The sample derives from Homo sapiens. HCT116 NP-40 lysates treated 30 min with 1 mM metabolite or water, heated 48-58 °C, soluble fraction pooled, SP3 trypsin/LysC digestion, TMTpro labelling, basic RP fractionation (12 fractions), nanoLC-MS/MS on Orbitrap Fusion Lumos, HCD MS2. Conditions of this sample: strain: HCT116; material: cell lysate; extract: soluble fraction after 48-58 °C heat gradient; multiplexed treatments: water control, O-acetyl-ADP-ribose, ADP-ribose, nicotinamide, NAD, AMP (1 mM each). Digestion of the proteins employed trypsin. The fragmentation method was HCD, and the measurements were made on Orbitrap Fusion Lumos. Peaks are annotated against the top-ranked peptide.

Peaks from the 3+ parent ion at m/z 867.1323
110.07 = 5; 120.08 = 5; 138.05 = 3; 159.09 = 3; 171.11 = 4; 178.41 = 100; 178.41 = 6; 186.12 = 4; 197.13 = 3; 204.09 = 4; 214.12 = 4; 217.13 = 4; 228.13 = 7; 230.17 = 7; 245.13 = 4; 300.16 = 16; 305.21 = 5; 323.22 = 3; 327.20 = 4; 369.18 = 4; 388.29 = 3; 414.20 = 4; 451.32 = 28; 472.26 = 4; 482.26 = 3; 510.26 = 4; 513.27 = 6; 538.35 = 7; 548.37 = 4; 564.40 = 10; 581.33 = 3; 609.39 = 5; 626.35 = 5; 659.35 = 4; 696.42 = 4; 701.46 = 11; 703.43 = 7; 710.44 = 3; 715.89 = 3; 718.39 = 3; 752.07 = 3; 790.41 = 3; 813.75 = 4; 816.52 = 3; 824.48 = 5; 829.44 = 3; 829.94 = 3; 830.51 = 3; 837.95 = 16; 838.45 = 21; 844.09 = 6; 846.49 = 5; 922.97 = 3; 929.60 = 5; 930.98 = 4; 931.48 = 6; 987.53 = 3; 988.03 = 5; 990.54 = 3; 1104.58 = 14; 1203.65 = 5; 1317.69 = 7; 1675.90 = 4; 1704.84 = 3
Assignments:
m/z 110.07: immonium H
m/z 120.08: immonium F
m/z 171.11: b2
m/z 300.16: b3
m/z 305.21: intact tag
m/z 327.20: INV internal
m/z 414.20: GEIN internal
m/z 451.32: y1
m/z 472.26: PFLN internal
m/z 510.26: b5-NH3
m/z 564.40: y2
m/z 626.35: b6
m/z 659.35: y8++
m/z 701.46: y3
m/z 715.89: y9++
m/z 829.44: y11-NH3++
m/z 829.94: y11-NH3++ M+1
m/z 830.51: y4
m/z 837.95: y11++
m/z 838.45: y11++ M+1
m/z 930.98: y13++
m/z 931.48: y13++ M+1
m/z 987.53: y14++
m/z 988.03: y14++ M+1
m/z 990.54: y5
m/z 1104.58: y6
m/z 1203.65: y7
m/z 1317.69: y8
Leading candidate: LGEINVIGEPFLNVNC(+57.02)EHIK(+304.21) (confidence 0.99)
Monoisotopic mass: 2598.3800 Da | Precursor error: -1.9 ppm | Cleavages seen: 14 of 19 | Protein: DNA replication licensing factor MCM4 (MCM4, P33991) | Species: Homo sapiens | Order taken from the database: L1-G2, I4-V6, G8-E9, P10-F11